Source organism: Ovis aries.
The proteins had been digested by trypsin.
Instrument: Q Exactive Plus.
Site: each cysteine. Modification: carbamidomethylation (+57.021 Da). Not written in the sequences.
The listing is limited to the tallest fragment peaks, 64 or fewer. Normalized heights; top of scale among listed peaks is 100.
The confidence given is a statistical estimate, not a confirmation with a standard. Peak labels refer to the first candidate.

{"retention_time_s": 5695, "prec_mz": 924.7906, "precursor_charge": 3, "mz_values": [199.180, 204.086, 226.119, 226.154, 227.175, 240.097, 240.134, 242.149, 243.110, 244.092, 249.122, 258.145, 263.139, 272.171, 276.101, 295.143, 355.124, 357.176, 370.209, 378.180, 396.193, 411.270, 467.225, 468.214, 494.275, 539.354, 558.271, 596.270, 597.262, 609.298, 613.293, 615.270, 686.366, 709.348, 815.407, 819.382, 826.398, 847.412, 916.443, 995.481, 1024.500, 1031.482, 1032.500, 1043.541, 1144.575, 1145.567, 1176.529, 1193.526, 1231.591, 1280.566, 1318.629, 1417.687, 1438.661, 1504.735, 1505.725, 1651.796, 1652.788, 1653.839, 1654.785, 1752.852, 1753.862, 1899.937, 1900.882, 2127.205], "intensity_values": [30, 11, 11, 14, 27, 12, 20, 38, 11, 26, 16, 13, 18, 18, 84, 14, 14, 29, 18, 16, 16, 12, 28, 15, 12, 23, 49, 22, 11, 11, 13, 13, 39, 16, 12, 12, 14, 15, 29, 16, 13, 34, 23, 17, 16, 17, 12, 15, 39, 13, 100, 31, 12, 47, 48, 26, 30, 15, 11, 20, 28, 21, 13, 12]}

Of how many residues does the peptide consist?
Number of residues: 25.

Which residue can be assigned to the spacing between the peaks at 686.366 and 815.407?
The residue matching the gap of 129.041 is glutamate (E), residue mass 129.043.

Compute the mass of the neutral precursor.
2771.350 Da, i.e. (m/z − 1.00728) × 3.

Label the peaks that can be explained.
{"y12": 1318.629, "y2": 276.101, "y5": 558.271, "y14": 1504.735, "y11": 1231.591, "y6": 686.366, "b3": 242.149, "y9": 1031.482, "y13": 1417.687, "y15 isotope": 1652.788, "int. NEL": 357.176, "y8": 916.443, "y16 isotope": 1753.862, "b5-NH3": 467.225, "y15": 1651.796, "int. NE": 244.092, "b6-NH3": 596.270, "y17": 1899.937, "int. EK-H2O": 240.134, "y16": 1752.852, "b4": 370.209, "y13(2+)": 709.348, "int. FT": 249.122, "int. FFT": 396.193, "int. FFT-H2O": 378.180, "y10": 1144.575, "y15(2+)": 826.398, "int. FF": 295.143, "int. PK": 226.154, "b6": 613.293, "int. EK": 258.145, "int. KGPK": 411.270, "y7": 815.407, "int. QN": 243.110}

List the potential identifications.
AGLQNELFFTFSVSSLDTEKGPKPC [99%]

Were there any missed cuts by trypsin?
Yes: after K20 (1 in all).

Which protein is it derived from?
Zona pellucida binding protein (ZPBP, A0AC11BD33), residues 223 to 247.

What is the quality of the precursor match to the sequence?
The calculated m/z is 924.7898, so the error is +0.8 ppm.

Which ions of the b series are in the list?
b3, b4 and b6.